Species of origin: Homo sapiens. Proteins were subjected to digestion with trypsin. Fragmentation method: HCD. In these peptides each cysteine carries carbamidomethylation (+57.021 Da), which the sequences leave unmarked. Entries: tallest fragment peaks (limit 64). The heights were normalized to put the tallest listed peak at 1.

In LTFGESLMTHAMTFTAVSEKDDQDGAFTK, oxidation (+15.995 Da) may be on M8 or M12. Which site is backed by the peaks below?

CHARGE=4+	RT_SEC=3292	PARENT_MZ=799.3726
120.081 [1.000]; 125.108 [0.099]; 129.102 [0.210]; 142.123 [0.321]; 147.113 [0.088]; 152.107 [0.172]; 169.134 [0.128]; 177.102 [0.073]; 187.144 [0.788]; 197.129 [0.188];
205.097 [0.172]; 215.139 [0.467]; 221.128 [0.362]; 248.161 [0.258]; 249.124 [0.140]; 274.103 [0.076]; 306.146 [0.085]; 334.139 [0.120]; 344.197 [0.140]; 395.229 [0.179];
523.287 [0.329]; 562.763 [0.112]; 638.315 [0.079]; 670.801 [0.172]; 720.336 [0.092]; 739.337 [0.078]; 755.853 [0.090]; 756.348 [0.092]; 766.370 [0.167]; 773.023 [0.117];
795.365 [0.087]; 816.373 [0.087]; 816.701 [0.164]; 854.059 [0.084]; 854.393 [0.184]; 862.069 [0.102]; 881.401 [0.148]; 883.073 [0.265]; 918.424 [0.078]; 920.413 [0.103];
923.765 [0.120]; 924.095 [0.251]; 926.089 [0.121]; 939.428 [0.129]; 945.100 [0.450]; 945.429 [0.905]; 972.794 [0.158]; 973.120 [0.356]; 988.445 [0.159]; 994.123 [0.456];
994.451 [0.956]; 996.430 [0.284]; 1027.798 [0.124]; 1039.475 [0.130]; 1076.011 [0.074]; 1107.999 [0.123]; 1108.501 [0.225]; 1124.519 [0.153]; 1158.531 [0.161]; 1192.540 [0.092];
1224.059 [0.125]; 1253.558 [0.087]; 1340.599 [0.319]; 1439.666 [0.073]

Result: site M12, LTFGESLMTHAM(ox)TFTAVSEKDDQDGAFTK. y19++ at 1039.475, y20++ at 1107.999 and y21++ at 1158.531 can be explained by M12 but not by M8.

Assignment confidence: 98%
Peaks accounted for: Imm-F (120.081) | y27+++ isotope (994.451) | y26+++ isotope (945.429) | a2+ (187.144) | b2+ (215.139) | y27+++ (994.123) | y26+++ (945.100) | internal-TF-CO (221.128) | y5+ (523.287) | y12+ (1340.599) | y9+ (996.430) | y24+++ (883.073) | y2+ (248.161) | y20++ isotope (1108.501) | y1-H2O+ (129.102) | b2-H2O+ (197.129) | y23+++ isotope (854.393) | y3+ (395.229) | y12++ (670.801) | internal-FG (205.097) | y7+ (766.370) | y22+++ isotope (816.701) | y21++ (1158.531) | y10+ (1124.519) | y8+ (881.401) | internal-TF (249.124) | b3-H2O+ (344.197) | y19++ (1039.475) | y22++ (1224.059) | y28+++ (1027.798) | y20++ (1107.999) | y25+++ (926.089) | internal-FGE (334.139) | y10++ (562.763) | y13++ (720.336) | y14++ (755.853) | y1+ (147.113) | y11+ (1253.558) | y22+++ (816.373) | internal-TFG (306.146) | y23+++ (854.059) | y6+ (638.315) | internal-GES (274.103) | y20-CH4SO++ (1076.011) | y13+ (1439.666) | internal-FG-CO (177.102)